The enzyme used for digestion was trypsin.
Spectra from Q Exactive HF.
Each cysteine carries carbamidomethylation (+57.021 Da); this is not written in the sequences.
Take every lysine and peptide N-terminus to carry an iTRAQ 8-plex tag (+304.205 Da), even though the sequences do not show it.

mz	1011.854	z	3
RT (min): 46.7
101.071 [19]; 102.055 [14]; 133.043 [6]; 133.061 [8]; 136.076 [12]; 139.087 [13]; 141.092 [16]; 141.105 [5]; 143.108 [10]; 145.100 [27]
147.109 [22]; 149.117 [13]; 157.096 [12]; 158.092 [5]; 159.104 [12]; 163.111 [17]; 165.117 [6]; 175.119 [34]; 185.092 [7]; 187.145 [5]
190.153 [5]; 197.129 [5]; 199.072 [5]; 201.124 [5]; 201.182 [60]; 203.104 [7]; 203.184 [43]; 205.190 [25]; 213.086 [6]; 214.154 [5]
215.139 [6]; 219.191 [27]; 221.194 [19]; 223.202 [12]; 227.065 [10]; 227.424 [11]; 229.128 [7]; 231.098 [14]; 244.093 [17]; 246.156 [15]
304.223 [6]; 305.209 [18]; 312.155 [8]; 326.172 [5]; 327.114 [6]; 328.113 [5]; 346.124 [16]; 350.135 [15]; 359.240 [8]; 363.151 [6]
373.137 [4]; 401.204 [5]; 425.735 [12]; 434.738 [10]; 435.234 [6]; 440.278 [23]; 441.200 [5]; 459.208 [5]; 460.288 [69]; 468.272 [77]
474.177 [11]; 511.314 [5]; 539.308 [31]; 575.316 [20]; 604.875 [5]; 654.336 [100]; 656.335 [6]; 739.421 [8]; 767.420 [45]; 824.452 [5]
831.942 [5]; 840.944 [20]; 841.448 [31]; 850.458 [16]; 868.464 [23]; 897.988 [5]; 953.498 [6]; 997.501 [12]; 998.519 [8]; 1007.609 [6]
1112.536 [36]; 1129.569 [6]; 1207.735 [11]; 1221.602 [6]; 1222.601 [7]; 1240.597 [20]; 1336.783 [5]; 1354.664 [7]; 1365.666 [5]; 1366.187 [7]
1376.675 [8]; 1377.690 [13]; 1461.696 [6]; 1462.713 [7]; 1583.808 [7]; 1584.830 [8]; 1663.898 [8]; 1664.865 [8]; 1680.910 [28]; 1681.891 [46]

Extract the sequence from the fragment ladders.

Since the precursor at m/z 1011.854 has charge 3+, its neutral mass is 3032.540 Da.

y series, reading in from the C-terminus, initial value water plus a proton (19.018):
y1 175.119: +156.101 = R
y2 246.156: +71.037 = A
y3 359.240: +113.084 = L/I
y4 460.288: +101.048 = T
y5 575.316: +115.028 = D
y6 1007.609: +432.293 = K(+304.21)
y8 1207.735: +200.126 = a mass that would fit L/I + S, or T + V
y9 1336.783: +129.048 = E
y? 1680.910: +344.127 = a gap that this step does not resolve
Subtracting the last y ion from MH+: 1352.64 = a gap that this step does not resolve

Reading from the N-terminal end, the b series starts at a proton (1.007):
b1 468.272: +467.265 = Y with the terminal +304.21
b2 539.308: +71.036 = A
b3 654.336: +115.028 = D
b4 767.420: +113.084 = L/I
b5 868.464: +101.044 = T
b6 997.501: +129.037 = E
b7 1112.536: +115.035 = D
b8 1240.597: +128.061 = Q

Between the cleavages of b 1240.597 and y 1680.910, by the precursor mass: 113.05 = L/I

Together the steps give YADLTEDQL[344.127]E[200.126]KDTLAR, with each open stretch written as its mass. L stands for leucine or isoleucine, which have the same mass.

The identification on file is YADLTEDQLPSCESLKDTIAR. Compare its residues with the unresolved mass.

- PSC(cam): calculated 344.115, observed 344.127
- SL: calculated 200.116, observed 200.126
The peptide's calculated mass is 3032.559 Da.

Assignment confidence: 99%
Annotation: imm(Q) (101.071); imm(E) (102.055); imm(C(cam)) (133.043); imm(Y) (136.076); int(PS-CO) (157.096); y1-NH3 (158.092); y1 (175.119); int(PS) (185.092); int(LT-CO) (187.145); int(LT-H2O) (197.129); int(SL) (201.124); int(TE-CO) (203.104); int(TE-H2O) (213.086); int(LT) (215.139); y2-NH3 (229.128); int(TE) (231.098); int(DQ) (244.093); y2 (246.156); intact tag (305.209); int(TED-H2O) (328.113); int(TED) (346.124); y3 (359.240); int(EDQ) (373.137); int(ADLT) (401.204); a1 (440.278); int(DLTE) (459.208); y4 (460.288); b1 (468.272); a2 (511.314); b2 (539.308); y5 (575.316); b3 (654.336); a4 (739.421); b4 (767.420); y12-H2O(2+) (831.942); y12(2+) (840.944); y12(2+) M+1 (841.448); b5-H2O (850.458); b5 (868.464); b6 (997.501); y6 (1007.609); b7 (1112.536); y8 (1207.735); b16-NH3(2+) (1221.602); b8-H2O (1222.601); b8 (1240.597); y9 (1336.783); y11 (1583.808); y12 (1680.910)